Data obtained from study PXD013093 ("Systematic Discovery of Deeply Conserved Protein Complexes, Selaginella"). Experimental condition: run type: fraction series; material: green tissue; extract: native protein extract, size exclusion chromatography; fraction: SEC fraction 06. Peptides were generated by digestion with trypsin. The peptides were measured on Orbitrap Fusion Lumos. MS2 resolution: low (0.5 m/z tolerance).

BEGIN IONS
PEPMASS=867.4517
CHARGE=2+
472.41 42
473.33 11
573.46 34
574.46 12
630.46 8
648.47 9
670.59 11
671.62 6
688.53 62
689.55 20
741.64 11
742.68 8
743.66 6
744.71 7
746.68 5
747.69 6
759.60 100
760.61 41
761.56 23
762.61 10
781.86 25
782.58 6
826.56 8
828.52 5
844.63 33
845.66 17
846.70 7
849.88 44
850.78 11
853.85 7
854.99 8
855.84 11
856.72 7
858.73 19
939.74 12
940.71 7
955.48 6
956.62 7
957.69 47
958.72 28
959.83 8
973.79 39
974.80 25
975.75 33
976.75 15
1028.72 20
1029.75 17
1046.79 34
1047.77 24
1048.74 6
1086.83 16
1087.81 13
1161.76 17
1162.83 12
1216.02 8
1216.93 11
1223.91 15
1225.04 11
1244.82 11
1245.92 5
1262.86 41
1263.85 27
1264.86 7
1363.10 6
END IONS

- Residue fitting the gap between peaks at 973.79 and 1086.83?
  Gap of 113.04 observed, consistent with residue mass 113.08 for leucine or isoleucine (L/I).

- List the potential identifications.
  * ELEFELTLADTPISR [0.99]

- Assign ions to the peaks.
  472.41 y4, 473.33 y4+i, 573.46 y5, 574.46 y5+i, 630.46 b5-H2O, 648.47 b5, 670.59 y6-H2O, 688.53 y6, 689.55 y6+i, 741.64 y7-H2O, 746.68 y13(2+), 759.60 y7, 760.61 y7+i, 844.63 b7-H2O, 845.66 b7-H2O+i, 858.73 precursor-H2O(2+), 956.62 y9-NH3, 957.69 b8-H2O, 958.72 b8-H2O+i, 973.79 y9, 974.80 y9+i, 975.75 b8, 976.75 b8+i, 1028.72 b9-H2O, 1029.75 b9-H2O+i, 1046.79 b9, 1047.77 b9+i, 1086.83 y10, 1087.81 y10+i, 1161.76 b10, 1162.83 b10+i, 1216.02 y11, 1244.82 b11-H2O, 1245.92 b11-H2O+i, 1262.86 b11, 1263.85 b11+i, 1363.10 y12